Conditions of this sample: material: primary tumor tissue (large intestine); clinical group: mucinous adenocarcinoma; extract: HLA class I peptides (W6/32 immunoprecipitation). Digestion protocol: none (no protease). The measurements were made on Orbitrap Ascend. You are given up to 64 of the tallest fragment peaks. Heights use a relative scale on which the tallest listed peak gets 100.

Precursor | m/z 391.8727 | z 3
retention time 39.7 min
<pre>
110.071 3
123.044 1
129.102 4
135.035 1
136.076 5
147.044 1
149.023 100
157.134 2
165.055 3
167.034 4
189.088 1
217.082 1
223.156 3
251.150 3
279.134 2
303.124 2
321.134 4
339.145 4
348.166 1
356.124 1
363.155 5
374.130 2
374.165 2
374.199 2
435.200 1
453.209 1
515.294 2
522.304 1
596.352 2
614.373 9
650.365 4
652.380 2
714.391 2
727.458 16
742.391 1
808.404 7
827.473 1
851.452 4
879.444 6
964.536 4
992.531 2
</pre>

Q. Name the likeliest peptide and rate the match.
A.
* HLDSAQRALY (confidence 99%)

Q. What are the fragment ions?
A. 522.304 (y4); 650.365 (y5); 251.150 (b2); 453.209 (b4); 808.404 (b7); 879.444 (b8); 992.531 (b9); 348.166 (b3-H2O); 435.200 (b4-H2O); 223.156 (a2); 851.452 (a8); 964.536 (a9); 110.071 (imm. H); 136.076 (imm. Y)